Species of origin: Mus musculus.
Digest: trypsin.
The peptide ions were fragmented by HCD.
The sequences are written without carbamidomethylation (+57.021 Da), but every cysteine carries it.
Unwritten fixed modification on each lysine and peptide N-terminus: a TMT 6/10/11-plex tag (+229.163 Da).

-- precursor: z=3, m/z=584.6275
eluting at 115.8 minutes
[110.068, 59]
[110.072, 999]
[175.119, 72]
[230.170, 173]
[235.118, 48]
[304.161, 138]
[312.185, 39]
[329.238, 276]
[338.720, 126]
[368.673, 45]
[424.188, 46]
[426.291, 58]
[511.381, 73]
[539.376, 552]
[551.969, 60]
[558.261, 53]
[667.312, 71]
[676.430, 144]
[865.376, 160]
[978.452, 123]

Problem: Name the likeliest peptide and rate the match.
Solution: VPLHLES[Phospho]PHEER
Est. probability: 0.99

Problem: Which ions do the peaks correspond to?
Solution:
110.072  imm. H
175.119  y1
230.170  tag ion
235.118  int. PH
304.161  y2
329.238  b1
338.720  b4++
368.673  y6-H3PO4++
426.291  b2
511.381  a3
539.376  b3
551.969  precursor-H3PO4+++
558.261  y9-H3PO4++
667.312  y5
676.430  b4
865.376  y7-H3PO4

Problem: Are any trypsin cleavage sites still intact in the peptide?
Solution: Zero.

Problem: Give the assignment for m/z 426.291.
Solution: m/z: 426.291 | Ion: b2 | Description: the first 2 residues (VP), charge 1+

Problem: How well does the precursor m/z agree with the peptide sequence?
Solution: The error is 0.0 ppm relative to the theoretical m/z of 584.6275.